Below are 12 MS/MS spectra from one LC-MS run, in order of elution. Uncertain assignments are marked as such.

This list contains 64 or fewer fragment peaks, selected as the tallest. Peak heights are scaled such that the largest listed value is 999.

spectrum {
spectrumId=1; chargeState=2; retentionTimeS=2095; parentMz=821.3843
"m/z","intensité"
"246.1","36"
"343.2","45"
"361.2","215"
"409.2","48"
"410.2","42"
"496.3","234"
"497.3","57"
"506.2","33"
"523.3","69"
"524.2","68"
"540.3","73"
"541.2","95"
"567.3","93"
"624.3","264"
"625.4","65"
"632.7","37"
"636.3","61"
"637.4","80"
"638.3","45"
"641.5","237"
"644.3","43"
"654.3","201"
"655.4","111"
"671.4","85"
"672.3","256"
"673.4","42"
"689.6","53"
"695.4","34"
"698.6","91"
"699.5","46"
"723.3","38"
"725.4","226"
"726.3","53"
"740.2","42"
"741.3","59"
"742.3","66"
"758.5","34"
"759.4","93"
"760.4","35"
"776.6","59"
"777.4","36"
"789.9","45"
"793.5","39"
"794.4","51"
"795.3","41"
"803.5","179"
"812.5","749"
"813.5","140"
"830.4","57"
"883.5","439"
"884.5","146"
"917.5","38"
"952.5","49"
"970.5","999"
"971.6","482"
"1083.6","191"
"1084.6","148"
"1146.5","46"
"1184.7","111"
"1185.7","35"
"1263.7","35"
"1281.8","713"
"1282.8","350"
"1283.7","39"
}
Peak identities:
409.2,y3 +YAR
496.3,y4 +S
567.3,y5 +A
624.3,y6 +G
725.4,y7 +T
883.5,y9 +AS
970.5,y10 +S
1083.6,y11 +L
1184.7,y12 +T
1281.8,y13 +P
641.5,y13++
361.2,b3 +MNN(deam)
672.3,b6 +PTL
759.4,b7 +S
830.4,b8 +A
917.5,b9 +S
1146.5,b12 +TGA
794.4,y8-H2O
952.5,y10-H2O
1263.7,y13-H2O
343.2,b3-H2O
541.2,b5-H2O
654.3,b6-H2O
741.3,b7-H2O
742.3,b7-NH3
644.3,a6
497.3,y4 isotope
625.4,y6 isotope
673.4,b6 isotope
726.3,y7 isotope
760.4,b7 isotope
884.5,y9 isotope
971.6,y10 isotope
1084.6,y11 isotope
1185.7,y12 isotope
1282.8,y13 isotope
Proposed sequence: MNN(deam)PTLSASTGASYAR (prob. 50%); MN(deam)NPTLSASTGASYAR (prob. 45%)
Organism: Cutibacterium granulosum

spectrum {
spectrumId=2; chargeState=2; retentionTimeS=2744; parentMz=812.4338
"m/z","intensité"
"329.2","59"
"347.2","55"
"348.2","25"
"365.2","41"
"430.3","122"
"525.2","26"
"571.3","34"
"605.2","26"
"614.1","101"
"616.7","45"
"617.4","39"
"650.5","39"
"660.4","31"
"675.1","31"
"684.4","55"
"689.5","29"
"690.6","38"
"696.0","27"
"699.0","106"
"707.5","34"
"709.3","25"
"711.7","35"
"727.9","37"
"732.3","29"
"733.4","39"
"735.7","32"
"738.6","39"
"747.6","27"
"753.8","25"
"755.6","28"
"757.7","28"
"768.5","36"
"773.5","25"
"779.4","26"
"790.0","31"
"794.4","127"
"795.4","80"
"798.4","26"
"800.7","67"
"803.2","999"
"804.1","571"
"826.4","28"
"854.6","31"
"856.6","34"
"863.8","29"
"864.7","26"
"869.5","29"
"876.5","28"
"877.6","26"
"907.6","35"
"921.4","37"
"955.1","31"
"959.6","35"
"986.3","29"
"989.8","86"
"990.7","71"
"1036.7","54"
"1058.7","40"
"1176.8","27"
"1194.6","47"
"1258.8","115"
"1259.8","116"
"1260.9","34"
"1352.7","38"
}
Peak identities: -
Proposed sequence: unassigned

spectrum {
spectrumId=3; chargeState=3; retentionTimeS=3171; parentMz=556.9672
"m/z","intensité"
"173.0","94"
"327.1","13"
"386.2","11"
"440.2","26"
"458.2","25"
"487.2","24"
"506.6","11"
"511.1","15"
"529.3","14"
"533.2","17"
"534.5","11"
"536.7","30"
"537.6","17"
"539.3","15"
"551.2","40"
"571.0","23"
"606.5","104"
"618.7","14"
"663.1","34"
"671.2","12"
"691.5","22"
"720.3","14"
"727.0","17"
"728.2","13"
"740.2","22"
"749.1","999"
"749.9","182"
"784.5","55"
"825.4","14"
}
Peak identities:
571.0,y9++
606.5,y10++ +A
663.1,y11++ +L
691.5,y12++ +G
749.1,y13++ +N(deam)
784.5,y14++ +A
173.0,b2 +TA
458.2,b5 +N(deam)GL
440.2,b5-H2O
551.2,precursor-H2O+++
Proposed sequence: TAN(deam)GLAEVIWQGRPR (prob. 98%)
Theoretical neutral mass: 1667.8744 Da; Explained intensity: 75%; Backbone bonds with an ion: 6 of 14

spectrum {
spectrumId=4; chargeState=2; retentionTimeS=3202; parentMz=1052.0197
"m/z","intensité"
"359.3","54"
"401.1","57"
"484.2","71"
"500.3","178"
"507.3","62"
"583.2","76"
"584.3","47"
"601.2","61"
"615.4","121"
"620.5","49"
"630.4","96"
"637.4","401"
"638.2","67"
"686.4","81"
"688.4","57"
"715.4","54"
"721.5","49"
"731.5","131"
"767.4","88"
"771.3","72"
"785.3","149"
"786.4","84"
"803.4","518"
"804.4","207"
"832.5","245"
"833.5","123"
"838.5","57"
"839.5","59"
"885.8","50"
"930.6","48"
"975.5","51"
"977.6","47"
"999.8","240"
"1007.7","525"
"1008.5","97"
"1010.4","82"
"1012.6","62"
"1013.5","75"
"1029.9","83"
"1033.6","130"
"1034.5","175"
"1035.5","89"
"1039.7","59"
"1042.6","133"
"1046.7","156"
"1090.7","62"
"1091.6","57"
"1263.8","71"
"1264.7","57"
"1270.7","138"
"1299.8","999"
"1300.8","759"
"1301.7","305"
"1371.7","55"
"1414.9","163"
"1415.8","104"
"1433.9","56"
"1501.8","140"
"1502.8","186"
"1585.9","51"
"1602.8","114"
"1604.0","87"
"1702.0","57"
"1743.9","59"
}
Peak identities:
359.3,y3 +ALR
630.4,y6 +GDV
731.5,y7 +T
832.5,y8 +T
1046.7,y10 +DV
1299.8,y13 +PGV
1414.9,y14 +D
1501.8,y15 +S
1602.8,y16 +T
1702.0,y17 +V
500.3,b5
601.2,b6 +T
688.4,b7 +S
803.4,b8 +D
1270.7,b13
1371.7,b14 +T
1743.9,b18
1585.9,y16-NH3
583.2,b6-H2O
785.3,b8-H2O
1042.6,precursor-H2O++
786.4,b8-H2O isotope
804.4,b8 isotope
833.5,y8 isotope
1300.8,y13 isotope
1415.8,y14 isotope
1604.0,y16 isotope
Proposed sequence: VADDVTSDPGVDVTTGDVALR isolated at M+1 (prob. 99%)
Theoretical neutral mass: 2101.0175 Da; Explained intensity: 56%; Backbone bonds with an ion: 10 of 20; Organism: Cutibacterium granulosum

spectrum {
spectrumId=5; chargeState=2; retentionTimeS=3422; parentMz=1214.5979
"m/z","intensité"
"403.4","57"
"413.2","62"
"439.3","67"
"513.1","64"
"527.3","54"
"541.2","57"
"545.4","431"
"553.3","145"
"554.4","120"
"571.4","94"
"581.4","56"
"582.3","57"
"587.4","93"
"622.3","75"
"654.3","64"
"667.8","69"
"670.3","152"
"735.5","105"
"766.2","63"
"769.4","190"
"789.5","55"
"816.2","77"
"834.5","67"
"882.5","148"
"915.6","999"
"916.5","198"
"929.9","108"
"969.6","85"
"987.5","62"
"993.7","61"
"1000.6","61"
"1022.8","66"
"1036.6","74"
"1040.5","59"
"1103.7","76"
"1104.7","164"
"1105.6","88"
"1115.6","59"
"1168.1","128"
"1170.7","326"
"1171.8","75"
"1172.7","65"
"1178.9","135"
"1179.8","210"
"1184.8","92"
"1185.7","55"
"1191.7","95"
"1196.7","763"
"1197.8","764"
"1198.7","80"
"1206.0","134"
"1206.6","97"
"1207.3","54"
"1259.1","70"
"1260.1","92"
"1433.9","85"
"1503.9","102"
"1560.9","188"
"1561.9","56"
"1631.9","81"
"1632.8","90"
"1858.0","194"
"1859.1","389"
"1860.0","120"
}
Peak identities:
622.3,y5
735.5,y6 +L
834.5,y7 +V
1103.7,y10 +PAT
1503.9,y14
1560.9,y15 +G
1631.9,y16 +A
1858.0,y18 +PE
929.9,y18++
993.7,y20++ +GA
571.4,b7
1022.8,b12
553.3,b7-H2O
769.4,a9
1206.0,precursor-H2O++
1561.9,y15 isotope
1632.8,y16 isotope
Proposed sequence: QAATAGAPEAGPSQ(deam)SPATVLDQFGR (prob. 50%)

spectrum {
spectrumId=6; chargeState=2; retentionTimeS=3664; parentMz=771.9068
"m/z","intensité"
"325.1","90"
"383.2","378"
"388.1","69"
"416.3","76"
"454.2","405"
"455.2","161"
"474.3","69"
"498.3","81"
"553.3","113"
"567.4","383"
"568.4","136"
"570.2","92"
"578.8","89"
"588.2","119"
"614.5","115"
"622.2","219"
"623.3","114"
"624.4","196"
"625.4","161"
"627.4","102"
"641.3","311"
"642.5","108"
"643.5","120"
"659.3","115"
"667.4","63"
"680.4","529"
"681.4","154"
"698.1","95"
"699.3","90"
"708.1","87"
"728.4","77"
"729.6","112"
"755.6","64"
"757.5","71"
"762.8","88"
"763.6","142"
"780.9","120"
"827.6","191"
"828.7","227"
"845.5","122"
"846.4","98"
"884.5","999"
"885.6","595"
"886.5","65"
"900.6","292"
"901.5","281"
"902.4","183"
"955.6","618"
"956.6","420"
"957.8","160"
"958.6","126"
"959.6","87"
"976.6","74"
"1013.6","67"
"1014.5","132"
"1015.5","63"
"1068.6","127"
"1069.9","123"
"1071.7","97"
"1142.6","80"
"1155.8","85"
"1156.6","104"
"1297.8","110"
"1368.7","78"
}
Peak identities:
383.2,y3 +HAR
454.2,y4 +A
567.4,y5 +L
680.4,y6 +L
827.6,y7 +F
884.5,y8 +G
955.6,y9 +A
1068.6,y10 +L
1155.8,y11 +S
708.1,y14++ +GDS
388.1,b5
588.2,b7 +SL
659.3,b8 +A
976.6,b11 +GFL
1368.7,b15
570.2,b7-H2O
641.3,b8-H2O
845.5,b10-H2O
1142.6,b13-H2O
762.8,precursor-H2O++
455.2,y4 isotope
568.4,y5 isotope
642.5,b8-H2O isotope
681.4,y6 isotope
885.6,y8 isotope
956.6,y9 isotope
Proposed sequence: GAGDSSLAGFLLAHAR (prob. 99%)
Theoretical neutral mass: 1541.7950 Da; Explained intensity: 59%; Backbone bonds with an ion: 11 of 15

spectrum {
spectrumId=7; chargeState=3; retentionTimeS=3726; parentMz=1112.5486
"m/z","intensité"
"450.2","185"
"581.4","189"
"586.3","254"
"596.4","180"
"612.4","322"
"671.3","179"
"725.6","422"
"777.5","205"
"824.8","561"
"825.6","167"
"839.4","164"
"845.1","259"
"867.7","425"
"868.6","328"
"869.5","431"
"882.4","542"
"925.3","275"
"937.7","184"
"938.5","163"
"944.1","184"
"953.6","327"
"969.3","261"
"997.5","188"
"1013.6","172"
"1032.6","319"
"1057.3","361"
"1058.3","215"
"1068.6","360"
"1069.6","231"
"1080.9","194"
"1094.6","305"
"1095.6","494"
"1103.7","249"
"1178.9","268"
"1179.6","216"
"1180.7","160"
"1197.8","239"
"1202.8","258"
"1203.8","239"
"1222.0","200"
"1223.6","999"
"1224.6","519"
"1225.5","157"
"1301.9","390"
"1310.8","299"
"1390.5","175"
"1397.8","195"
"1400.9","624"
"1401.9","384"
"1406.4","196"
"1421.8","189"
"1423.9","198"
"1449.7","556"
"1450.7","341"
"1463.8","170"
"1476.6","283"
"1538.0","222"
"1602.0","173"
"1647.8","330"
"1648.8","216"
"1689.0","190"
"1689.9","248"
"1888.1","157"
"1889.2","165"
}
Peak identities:
450.2,y4
882.4,y8
997.5,y9 +D
1223.6,y11 +PE
612.4,y11++
1449.7,y13 +PE
725.6,y13++
1647.8,y15 +PT
824.8,y15++
867.7,y16++ +S
925.3,y17++ +N
1406.4,y26++
596.4,b6
1103.7,b10
1202.8,b11 +V
1301.9,b12 +V
1400.9,b13 +V
1602.0,b15 +SN
1689.0,b16 +S
845.1,b16++
944.1,b18++ +PT
1057.3,b20++ +PE
1538.0,b29++
1203.8,b11 isotope
1224.6,y11 isotope
1401.9,b13 isotope
1450.7,y13 isotope
1648.8,y15 isotope
Proposed sequence: ALQVIAPSHWVVVSNSPTPEPEDGPYDGMSR (prob. 90%)
Theoretical neutral mass: 3334.5928 Da; Explained intensity: 54%; Backbone bonds with an ion: 15 of 30; Organism: Cutibacterium granulosum

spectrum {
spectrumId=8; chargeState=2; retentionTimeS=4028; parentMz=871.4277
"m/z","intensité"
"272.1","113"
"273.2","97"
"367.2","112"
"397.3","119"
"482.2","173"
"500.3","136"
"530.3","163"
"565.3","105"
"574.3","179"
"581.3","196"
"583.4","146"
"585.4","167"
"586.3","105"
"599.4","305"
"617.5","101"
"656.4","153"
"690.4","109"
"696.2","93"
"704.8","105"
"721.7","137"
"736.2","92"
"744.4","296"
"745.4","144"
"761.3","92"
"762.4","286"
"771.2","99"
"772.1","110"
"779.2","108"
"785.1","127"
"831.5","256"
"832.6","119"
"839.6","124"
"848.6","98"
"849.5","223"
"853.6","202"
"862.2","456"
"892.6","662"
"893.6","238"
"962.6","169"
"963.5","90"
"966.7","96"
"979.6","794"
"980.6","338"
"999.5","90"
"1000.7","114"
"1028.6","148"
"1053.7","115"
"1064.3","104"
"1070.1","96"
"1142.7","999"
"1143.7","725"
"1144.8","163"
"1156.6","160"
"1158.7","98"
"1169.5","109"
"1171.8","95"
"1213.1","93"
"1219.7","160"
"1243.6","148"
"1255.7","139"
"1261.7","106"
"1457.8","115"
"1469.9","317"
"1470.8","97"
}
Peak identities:
574.3,y6
744.4,y8 +GI
831.5,y9 +S
962.6,y10 +M
482.2,b4
862.2,precursor-H2O++
745.4,y8 isotope
832.6,y9 isotope
963.5,y10 isotope
Proposed sequence: TC(cam)GYLALMSGIAAGAER isolated at M+1 (prob. 70%)

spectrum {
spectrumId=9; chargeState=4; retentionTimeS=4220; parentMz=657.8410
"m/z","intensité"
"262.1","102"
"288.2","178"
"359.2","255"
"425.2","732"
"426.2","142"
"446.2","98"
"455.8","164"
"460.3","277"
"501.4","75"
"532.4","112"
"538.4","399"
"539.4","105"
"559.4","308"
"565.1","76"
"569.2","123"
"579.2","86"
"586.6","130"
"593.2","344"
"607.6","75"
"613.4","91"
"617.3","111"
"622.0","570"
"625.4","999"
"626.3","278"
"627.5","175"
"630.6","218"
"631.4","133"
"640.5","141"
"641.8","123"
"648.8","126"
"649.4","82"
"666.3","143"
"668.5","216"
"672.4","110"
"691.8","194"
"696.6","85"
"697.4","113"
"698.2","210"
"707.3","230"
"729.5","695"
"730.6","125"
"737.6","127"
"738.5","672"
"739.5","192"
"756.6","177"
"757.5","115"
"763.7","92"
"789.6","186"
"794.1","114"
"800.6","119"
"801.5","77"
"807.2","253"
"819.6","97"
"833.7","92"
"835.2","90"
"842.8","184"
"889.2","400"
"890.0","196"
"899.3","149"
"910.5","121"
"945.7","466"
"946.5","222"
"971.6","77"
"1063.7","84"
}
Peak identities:
262.1,y2 +SR
425.2,y3 +Y
538.4,y4 +L
625.4,y5 +S
738.5,y6 +L
649.4,y11++
889.2,b15++
945.7,b16++ +I
607.6,y5-H2O
593.2,b15+++ or y10++
426.2,y3 isotope
539.4,y4 isotope
626.3,y5 isotope
739.5,y6 isotope
Proposed sequence: GRDFYRPAHETIFDAILSLYSR isolated at M+1 (prob. 90%)
Theoretical neutral mass: 2626.3292 Da; Explained intensity: 38%; Backbone bonds with an ion: 7 of 21

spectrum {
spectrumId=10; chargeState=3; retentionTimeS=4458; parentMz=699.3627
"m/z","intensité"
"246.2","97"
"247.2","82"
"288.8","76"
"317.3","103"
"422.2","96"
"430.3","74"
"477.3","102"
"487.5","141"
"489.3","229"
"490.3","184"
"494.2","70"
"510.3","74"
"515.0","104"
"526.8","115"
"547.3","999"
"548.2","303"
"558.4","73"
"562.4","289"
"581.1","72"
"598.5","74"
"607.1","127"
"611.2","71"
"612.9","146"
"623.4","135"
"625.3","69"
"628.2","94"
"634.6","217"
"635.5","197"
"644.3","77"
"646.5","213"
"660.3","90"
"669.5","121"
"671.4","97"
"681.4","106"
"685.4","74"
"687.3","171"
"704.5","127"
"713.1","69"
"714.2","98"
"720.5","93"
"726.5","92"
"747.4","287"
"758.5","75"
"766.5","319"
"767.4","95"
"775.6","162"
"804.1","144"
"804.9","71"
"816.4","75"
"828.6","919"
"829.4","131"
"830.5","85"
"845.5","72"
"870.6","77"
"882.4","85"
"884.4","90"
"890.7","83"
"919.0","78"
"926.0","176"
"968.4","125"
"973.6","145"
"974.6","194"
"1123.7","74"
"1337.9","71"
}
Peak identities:
547.3,y5
646.5,y6 +V
747.4,y7 +T
489.3,b4
828.6,b7 +PLE
775.6,b14++
804.1,b15++ +G
681.4,b6-H2O
766.5,b14-H2O++
671.4,a6
548.2,y5 isotope
829.4,b7 isotope
Proposed sequence: FVIEPLEPGFGYTVGN(deam)SLR (prob. 90%)
Theoretical neutral mass: 2095.0626 Da; Explained intensity: 41%; Backbone bonds with an ion: 6 of 18; Organism: Cutibacterium granulosum

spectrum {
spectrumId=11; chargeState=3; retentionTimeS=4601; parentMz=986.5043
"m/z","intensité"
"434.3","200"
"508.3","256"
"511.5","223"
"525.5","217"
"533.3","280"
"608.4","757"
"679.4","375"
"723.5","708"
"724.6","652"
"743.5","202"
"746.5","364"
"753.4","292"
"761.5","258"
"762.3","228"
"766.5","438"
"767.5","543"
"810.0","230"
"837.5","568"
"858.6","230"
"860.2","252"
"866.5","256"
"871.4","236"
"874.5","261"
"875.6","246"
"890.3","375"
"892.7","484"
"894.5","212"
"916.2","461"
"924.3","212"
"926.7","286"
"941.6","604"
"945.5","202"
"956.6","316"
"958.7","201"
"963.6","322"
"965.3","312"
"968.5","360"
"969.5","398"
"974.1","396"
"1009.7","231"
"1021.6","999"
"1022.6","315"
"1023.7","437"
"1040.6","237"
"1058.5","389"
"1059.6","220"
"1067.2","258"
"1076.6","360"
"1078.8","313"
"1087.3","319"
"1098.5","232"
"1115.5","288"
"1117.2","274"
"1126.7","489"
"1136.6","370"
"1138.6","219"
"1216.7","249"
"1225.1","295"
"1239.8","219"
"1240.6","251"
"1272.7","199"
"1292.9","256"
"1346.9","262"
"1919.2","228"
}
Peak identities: -
Proposed sequence: not identified

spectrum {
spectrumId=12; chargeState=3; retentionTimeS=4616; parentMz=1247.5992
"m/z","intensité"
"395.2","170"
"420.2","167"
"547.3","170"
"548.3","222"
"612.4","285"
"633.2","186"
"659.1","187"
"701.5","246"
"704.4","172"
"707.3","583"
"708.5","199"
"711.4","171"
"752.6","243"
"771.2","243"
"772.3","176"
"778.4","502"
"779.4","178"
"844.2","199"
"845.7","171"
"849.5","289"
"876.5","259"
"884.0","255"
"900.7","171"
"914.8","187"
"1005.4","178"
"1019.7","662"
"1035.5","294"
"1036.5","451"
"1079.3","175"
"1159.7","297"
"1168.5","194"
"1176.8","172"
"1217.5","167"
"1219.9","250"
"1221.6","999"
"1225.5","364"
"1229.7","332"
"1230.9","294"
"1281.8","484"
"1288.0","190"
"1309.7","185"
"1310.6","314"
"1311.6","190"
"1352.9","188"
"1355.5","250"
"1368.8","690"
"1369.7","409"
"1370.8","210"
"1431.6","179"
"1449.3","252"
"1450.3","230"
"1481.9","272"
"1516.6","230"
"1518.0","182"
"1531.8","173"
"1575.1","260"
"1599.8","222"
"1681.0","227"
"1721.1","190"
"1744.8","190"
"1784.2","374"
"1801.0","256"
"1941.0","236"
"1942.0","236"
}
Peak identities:
547.3,y4
707.3,y5 +C(cam)
778.4,y6 +A
849.5,y7 +A
1035.5,y9 +DA
1221.6,y10 +W
1368.8,y11 +F
1168.5,b11
1225.5,b12 +G
1516.6,b14 +YQ
844.2,b16++ +VA
900.7,b17++ +L
1079.3,b22++
1352.9,b26++
708.5,y5 isotope
779.4,y6 isotope
1369.7,y11 isotope
Proposed sequence: AGLTELYHAPDGYQVALGDGGATLFWDAAAC(cam)C(cam)LVR isolated at M+2 (prob. 90%)
Theoretical neutral mass: 3737.7607 Da; Explained intensity: 34%; Backbone bonds with an ion: 13 of 34; Organism: Cutibacterium granulosum

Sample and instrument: Organism of origin: Cutibacterium granulosum DSM 20700. The enzyme used for digestion was trypsin. Instrument = Orbitrap Fusion Lumos; fragmentation = CID. Expect fragment mass errors of up to 0.5 m/z.